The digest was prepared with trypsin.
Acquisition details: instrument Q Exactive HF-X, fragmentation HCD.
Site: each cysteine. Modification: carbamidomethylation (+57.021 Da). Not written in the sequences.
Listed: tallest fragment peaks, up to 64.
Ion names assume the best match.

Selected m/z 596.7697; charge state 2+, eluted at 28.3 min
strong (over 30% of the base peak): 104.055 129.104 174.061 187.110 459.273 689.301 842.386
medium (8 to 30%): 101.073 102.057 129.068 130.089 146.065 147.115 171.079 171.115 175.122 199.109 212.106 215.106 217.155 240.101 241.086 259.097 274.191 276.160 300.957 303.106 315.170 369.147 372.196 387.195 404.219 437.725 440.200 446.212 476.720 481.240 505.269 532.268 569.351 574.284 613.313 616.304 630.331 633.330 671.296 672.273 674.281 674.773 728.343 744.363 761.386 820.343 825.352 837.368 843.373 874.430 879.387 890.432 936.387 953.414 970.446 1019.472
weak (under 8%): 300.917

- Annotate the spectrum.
  104.055 -> imm. M | 129.104 -> y1-18 | 174.061 -> b1 | 505.269 -> y4 | 146.065 -> a1 | 101.073 -> imm. Q | 102.057 -> imm. E | 744.363 -> y6-17 | 147.115 -> y1 | 890.432 -> y7 | 633.330 -> y5 | 761.386 -> y6 | 276.160 -> y2 | 1019.472 -> y8 | 303.106 -> b2 | 616.304 -> y5-17 | 130.089 -> y1-17 | 404.219 -> y3 | 387.195 -> y3-17 | 372.196 -> y6-18^2

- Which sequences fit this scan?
  [Acetyl]-MEEQQTQEK
How sure: very high
Alternative assignments: none found

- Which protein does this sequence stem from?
  Arginine-ornithine antiporter (arcD, A0A7Z8G523, Carnobacterium divergens), residues 2 to 10.

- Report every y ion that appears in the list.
  y1, y2, y3, y4, y5, y6, y7 and y8.